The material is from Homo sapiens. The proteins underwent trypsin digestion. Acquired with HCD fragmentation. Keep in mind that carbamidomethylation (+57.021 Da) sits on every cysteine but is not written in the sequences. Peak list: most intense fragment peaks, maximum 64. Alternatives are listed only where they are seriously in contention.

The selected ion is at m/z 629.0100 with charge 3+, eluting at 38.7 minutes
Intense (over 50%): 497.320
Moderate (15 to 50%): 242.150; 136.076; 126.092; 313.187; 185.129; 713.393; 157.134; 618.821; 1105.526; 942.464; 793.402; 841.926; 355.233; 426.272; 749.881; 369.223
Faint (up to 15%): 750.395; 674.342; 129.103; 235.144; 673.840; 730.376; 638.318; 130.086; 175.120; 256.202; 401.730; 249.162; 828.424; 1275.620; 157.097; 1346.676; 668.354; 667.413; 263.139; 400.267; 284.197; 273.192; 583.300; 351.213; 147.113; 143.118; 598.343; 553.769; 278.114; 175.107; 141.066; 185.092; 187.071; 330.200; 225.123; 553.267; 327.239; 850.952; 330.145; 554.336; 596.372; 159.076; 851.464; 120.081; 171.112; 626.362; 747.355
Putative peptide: (ac)-IAAKIAGLYNDSEPPRK
ID confidence: more likely than not
Not ruled out: IAAK(ac)IAGLYNDSEPPRK (less likely)
Too few site-determining ions to place the modification firmly.
From protein: SAGA-associated factor 29 (SGF29, Q96ES7) | Protein's organism: Homo sapiens | Precursor neutral mass: 1884.008 Da
Peak assignments under the best match: 129.103 [y1-H2O], 130.086 [y1-NH3], 136.076 [immonium Y], 143.118 [int GL-CO], 147.113 [y1], 157.134 [int IA-CO], 171.112 [int GL], 185.129 [int IA], 242.150 [int IAG], 249.162 [y4 2+], 278.114 [int YN], 351.213 [int PPR], 355.233 [int IAGL], 400.267 [y3], 426.272 [b4], 497.320 [y4], 553.267 [y9 2+], 626.362 [y5], 638.318 [y11 2+], 667.413 [b7], 673.840 [y12 2+], 674.342 [y12 2+ 13C], 713.393 [y6], 730.376 [y13 2+], 828.424 [y7], 942.464 [y8], 1105.526 [y9], 1275.620 [y11], 1346.676 [y12]